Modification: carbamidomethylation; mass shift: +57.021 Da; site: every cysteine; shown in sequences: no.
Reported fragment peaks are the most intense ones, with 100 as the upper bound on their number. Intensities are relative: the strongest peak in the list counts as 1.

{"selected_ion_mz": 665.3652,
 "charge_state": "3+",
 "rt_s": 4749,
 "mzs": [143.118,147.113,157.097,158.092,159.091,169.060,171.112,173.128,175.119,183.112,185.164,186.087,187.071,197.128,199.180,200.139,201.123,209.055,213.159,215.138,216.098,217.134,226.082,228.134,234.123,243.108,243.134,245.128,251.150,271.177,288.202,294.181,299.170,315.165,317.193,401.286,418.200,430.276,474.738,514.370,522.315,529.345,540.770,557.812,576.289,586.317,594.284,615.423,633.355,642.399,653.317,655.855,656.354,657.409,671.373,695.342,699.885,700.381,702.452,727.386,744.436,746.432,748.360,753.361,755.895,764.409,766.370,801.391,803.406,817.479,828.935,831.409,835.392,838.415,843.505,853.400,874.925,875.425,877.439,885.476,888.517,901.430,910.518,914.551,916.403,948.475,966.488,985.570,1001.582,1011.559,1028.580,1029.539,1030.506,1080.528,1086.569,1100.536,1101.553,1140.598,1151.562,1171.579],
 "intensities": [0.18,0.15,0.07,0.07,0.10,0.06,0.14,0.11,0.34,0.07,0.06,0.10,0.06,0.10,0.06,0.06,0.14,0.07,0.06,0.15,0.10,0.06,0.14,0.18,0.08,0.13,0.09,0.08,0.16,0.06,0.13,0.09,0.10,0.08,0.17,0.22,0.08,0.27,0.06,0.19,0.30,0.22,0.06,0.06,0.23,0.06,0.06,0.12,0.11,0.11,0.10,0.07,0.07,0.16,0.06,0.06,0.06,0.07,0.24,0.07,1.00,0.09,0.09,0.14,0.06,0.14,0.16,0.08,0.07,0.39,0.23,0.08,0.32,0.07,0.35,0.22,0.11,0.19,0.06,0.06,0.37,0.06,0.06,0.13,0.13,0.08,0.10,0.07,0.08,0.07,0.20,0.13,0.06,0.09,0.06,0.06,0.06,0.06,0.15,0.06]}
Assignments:
175.119 → y1
317.193 → y3
430.276 → y4
529.345 → y5
657.409 → y6
744.436 → y7
843.505 → y8
914.551 → y9
1028.580 → y10
251.150 → b2
594.284 → b5
695.342 → b6
766.370 → b7
853.400 → b8
966.488 → b9
1080.528 → b10
540.770 → b10++
1151.562 → b11
576.289 → b11++
158.092 → y1-NH3
1011.559 → y10-NH3
748.360 → b7-H2O
835.392 → b8-H2O
418.200 → b8-H2O++
948.475 → b9-H2O
474.738 → b9-H2O++
299.170 → int. LNA
315.165 → int. SLN
Best hit: IHDLDTASLNAVSQVLAAR
Certainty: strong
Theoretical neutral mass: 1993.0593 Da
Precursor mass error: +7.3 ppm
Explained intensity: 39%
Cleavages seen: 14 of 18
Species: Nasonia vitripennis
Order not fixed by the main ion series: I1-H2, D3-D5

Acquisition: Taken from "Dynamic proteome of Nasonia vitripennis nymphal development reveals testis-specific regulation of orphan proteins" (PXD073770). The sample analysed here came from Nasonia vitripennis. Digestion protease: trypsin. The peptides were measured on Q Exactive HF.